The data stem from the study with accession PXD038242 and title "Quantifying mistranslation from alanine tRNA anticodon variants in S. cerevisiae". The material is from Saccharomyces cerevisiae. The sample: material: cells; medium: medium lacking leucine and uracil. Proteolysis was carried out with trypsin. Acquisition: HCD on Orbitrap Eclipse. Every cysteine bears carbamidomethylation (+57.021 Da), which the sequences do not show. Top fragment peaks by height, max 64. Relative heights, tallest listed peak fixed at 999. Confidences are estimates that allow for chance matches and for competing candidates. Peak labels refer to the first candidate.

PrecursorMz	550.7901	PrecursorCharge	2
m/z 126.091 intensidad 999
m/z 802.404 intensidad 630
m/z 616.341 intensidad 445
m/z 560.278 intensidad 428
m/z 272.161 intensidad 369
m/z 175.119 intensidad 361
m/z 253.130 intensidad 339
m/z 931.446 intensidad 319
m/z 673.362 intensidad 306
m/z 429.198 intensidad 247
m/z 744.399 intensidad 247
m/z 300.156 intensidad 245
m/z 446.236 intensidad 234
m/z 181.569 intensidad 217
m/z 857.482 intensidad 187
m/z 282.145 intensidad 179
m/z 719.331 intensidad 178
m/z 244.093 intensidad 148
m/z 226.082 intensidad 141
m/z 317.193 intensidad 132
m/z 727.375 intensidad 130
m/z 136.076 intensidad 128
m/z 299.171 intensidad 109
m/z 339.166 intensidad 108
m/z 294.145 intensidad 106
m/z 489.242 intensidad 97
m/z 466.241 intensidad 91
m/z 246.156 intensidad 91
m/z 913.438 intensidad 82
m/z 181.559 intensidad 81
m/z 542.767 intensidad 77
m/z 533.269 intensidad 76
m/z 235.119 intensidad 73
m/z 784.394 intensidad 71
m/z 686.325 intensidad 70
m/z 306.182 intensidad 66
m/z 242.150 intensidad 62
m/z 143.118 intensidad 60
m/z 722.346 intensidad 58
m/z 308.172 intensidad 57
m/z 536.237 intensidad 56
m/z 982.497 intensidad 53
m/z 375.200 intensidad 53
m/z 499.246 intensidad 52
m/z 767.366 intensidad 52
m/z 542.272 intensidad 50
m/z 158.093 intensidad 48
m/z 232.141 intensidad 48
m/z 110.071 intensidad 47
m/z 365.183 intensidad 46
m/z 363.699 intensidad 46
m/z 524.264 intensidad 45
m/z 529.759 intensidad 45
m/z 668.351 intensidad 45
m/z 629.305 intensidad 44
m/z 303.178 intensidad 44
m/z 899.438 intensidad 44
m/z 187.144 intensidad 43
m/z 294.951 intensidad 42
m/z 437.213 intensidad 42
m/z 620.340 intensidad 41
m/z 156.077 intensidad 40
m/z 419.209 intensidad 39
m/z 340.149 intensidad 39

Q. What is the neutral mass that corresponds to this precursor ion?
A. In daltons, 1099.566, from (m/z − 1.00728) × 2.

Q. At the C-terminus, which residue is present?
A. Arginine, i.e. R.

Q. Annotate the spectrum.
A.
y1 +R 175.12
y2 +A 246.16
y3 +A 317.19
y4 +E 446.24
y5 +K(+42.01) 616.34
y6 +Q 744.40
y7 +L 857.48
b2 +EN 244.09
y1-NH3 158.09
y6-NH3 727.38
y6-H2O++ 363.70
b2-H2O 226.08
b3-H2O 339.17
b3-NH3 340.15
b7-H2O++ 419.21
precursor-NH3++ 542.27
Imm-K(ac)-NH3 126.09
Imm-K(ac) 143.12

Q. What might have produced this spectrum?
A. ENLQK(+42.01)EAAR (99%)

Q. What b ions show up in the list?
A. b2.

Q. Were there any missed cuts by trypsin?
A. The peptide contains none.